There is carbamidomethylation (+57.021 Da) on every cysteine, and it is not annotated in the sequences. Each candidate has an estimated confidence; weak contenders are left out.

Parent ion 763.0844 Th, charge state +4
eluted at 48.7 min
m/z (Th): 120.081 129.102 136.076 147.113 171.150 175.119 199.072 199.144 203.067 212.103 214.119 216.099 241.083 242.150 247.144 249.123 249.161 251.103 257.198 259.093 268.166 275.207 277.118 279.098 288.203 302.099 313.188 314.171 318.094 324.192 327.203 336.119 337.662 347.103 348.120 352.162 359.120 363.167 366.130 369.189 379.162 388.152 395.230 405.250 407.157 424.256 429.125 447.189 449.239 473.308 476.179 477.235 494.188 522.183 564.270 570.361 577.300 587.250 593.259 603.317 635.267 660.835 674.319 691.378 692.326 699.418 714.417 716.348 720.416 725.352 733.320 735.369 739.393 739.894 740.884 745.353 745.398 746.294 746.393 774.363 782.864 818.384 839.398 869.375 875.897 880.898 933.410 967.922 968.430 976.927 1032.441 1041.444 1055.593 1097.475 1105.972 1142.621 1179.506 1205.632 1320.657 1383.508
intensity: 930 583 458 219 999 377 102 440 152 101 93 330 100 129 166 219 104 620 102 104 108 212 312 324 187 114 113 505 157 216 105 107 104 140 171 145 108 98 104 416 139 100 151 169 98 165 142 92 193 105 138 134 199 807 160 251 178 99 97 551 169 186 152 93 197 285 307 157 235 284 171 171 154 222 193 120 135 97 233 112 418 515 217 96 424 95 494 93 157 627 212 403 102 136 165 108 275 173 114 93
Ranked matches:
1. VVDYSQFQ(deam)ESDDADEDYGRDSGPPTKK | high, 99%
Modifications: deamidation on Q8
Calculated monoisotopic mass: 3048.3108 Da
Mass error: -0.8 ppm
Matched peaks: a2 (171.150) | immonium F (120.081) | y18++ (976.927) | int(YS) (251.103) | y1-H2O (129.102) | y11++ (603.317) | y15++ (818.384) | b3 (314.171) | y17++ (933.410) | immonium Y (136.076) | b2 (199.144) | y16++ (875.897) | y14++ (782.864) | y19++ (1041.444) | int(SQ) (216.099) | int(DY) (279.098) | int(FQ(deam)) (277.118) | y7 (714.417) | y13++ (725.352) | y21++ (1179.506) | y5 (570.361) | int(FQ(deam)-CO) (249.123) | y1 (147.113) | b7 (839.398) | y2 (275.207) | y19-H2O++ (1032.441) | int(DYSQ) (494.188) | b6 (692.326) | a4 (449.239) | y12++ (660.835) | y11 (1205.632) | int(DYS-H2O) (348.120) | y20++ (1105.972) | int(PPTK) (424.256) | b5 (564.270) | y13-H2O++ (716.348) | b8 (968.430) | int(SDD) (318.094) | int(SD) (203.067) | b6-H2O (674.319) | int(YSQ) (379.162) | b9 (1097.475) | b4 (477.235) | int(DDA) (302.099) | y12 (1320.657) | int(DYG) (336.119) | int(PTK) (327.203) | y4 (473.308) | int(DYS) (366.130) | int(Q(deam)E) (259.093) | y2-H2O (257.198) | int(Q(deam)E-H2O) (241.083) | int(SQF) (363.167) | y18-H2O++ (967.922)

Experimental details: The analysed material came from Homo sapiens. Experimental condition: clinical group: histologically normal; time: fetal; material: heart; extract: basic reversed-phase peptide fractionation; method: basic reversed-phase fractionation, LTQ Orbitrap Elite; fraction: 06. Cleaved with trypsin. Fragmented by HCD.